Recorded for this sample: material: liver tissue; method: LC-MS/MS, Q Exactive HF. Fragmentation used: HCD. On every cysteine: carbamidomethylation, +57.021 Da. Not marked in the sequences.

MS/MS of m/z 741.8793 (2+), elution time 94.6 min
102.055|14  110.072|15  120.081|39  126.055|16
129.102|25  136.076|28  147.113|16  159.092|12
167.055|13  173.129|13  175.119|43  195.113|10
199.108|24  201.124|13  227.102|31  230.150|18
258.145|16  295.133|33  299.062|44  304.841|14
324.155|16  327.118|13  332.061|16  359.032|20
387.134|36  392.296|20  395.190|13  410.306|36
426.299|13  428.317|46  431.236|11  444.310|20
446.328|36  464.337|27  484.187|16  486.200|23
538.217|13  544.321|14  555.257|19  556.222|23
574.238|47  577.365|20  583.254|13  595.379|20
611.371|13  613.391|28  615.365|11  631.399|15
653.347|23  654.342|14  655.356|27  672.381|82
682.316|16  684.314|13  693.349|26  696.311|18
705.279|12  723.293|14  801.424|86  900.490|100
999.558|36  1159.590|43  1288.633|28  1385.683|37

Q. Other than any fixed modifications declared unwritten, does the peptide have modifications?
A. No, nothing to report.

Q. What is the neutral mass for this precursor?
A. First m/z − 1.00728, then × 2: 1481.744 Da.

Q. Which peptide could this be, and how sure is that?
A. PPECVVEGALNAAR (confidence 0.90)

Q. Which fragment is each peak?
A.
imm E	102.055
y1+	175.119
b2+	195.113
b3+	324.155
internal PEC	387.134
y4+	431.236
b4+	484.187
internal PECV	486.200
y5+	544.321
a5+	555.257
b5+	583.254
y7-NH3+	655.356
y7+	672.381
y13++	693.349
y8+	801.424
y9+	900.490
y10+	999.558
y11+	1159.590
y12+	1288.633
y13+	1385.683